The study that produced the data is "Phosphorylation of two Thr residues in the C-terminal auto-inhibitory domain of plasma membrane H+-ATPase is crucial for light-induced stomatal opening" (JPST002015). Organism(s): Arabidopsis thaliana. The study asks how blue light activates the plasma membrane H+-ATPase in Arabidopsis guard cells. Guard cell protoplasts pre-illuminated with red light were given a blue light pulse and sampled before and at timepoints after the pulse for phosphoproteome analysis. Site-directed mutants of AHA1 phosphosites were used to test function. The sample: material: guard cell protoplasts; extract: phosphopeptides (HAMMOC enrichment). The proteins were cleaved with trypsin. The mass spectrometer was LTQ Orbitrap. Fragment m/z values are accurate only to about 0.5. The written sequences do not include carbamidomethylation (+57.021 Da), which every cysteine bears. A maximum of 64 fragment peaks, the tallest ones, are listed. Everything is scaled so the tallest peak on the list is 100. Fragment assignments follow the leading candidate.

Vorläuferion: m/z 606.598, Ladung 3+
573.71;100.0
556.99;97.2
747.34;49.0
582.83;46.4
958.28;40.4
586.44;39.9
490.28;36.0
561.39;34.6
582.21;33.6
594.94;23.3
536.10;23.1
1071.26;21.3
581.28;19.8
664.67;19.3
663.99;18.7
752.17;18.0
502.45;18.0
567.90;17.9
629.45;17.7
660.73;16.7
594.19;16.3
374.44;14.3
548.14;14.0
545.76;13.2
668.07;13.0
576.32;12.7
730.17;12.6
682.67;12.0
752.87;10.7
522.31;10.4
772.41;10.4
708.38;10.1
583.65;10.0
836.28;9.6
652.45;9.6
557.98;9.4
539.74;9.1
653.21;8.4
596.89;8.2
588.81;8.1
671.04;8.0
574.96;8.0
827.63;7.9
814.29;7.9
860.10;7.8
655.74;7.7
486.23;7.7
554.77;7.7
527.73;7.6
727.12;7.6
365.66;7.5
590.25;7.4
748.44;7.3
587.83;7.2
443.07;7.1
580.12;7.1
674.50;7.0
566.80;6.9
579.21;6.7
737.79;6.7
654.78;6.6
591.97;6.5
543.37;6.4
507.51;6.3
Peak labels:
mz,ion
374.44,y6^2
486.23,y8-18^2
490.28,y4
536.10,b9^2
543.37,y5-18
561.39,y5
573.71,precursor-98^3
629.45,b10^2
652.45,y10^2
655.74,b11-18^2
664.67,b11^2
668.07,y11-98^2
747.34,y6
748.44,y6 isotope
752.17,y12^2
772.41,b13^2
836.28,b14^2
958.28,b8
1071.26,b9
Candidates, best first:
* INSAES[Phospho]M[Oxidation]ELWASQQK, probability 70%
* INS[Phospho]AESM[Oxidation]ELWASQQK, probability 30%
Organism: Arabidopsis thaliana